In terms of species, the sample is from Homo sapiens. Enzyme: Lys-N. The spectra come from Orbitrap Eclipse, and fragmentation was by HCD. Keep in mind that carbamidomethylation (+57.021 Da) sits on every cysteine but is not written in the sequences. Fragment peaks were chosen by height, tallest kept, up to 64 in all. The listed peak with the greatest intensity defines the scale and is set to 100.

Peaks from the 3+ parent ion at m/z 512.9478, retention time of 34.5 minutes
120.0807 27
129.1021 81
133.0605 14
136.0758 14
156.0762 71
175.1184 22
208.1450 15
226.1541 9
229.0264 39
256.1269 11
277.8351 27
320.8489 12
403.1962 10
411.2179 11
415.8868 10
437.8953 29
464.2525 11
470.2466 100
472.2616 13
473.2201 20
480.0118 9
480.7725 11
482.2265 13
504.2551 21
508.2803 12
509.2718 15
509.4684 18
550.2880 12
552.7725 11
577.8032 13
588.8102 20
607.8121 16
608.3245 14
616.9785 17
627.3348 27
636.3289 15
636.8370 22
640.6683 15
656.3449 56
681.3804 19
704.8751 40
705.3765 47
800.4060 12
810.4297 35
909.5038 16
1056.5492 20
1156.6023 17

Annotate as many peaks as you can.
immonium F 120.0807
y1 156.0762
b2-H2O 208.1450
b2 226.1541
internal PSAF 403.1962
b5-NH3 464.2525
y14³⁺ 470.2466
y12²⁺ 607.8121
y13²⁺ 656.3449
y7 681.3804
y14²⁺ 704.8751
y14²⁺ M+1 705.3765
y8 810.4297
y9 909.5038
y10 1056.5492

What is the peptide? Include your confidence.
1. KPPSAFVEGGRGVVH (99%)